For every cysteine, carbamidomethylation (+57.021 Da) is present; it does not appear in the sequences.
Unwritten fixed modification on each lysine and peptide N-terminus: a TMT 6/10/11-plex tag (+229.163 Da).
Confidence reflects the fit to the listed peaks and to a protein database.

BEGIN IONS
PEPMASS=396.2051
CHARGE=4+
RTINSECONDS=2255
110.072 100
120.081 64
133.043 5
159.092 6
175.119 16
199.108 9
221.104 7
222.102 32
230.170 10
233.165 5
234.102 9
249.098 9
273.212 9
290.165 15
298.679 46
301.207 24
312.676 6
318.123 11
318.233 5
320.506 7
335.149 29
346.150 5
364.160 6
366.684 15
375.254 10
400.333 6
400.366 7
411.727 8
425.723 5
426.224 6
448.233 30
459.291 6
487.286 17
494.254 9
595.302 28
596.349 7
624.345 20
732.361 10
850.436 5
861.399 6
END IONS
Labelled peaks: 175.119 -> y1 +R; 335.149 -> y2 +C; 448.233 -> y3 +L; 595.302 -> y4 +F; 732.361 -> y5 +H; 366.684 -> y5 2+; 861.399 -> y6 +E; 301.207 -> b1 +A; 487.286 -> b2 +W; 624.345 -> b3 +H; 312.676 -> b3 2+; 850.436 -> b5 +PE; 425.723 -> b5 2+; 494.254 -> b6 2+ +H; 318.123 -> y2-NH3; 273.212 -> a1; 459.291 -> a2; 596.349 -> a3; 346.150 -> internal-HPE-H2O; 364.160 -> internal-HPE; 110.072 -> immonium H; 120.081 -> immonium F; 133.043 -> immonium C(cam); 159.092 -> immonium W; 230.170 -> whole tag; 426.224 -> b5 2+ isotope
Best candidate: AWHPEHFLCR - high
Mods: only the fixed ones
Chemical formula: C70[13C]4H105N20[15N]O16S
Calculated monoisotopic mass: 1580.7873 Da
Mass error: +2.5 ppm
Matched intensity: 72%
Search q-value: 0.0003
Organism: Rattus norvegicus
Precursor neutral mass: 1580.791 Da
Residues the ladder does not order: none

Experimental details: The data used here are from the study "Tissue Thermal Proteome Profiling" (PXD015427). Source organism: Rattus norvegicus. The digest was prepared with trypsin. The instrument in this experiment was Q Exactive; ions were fragmented by HCD.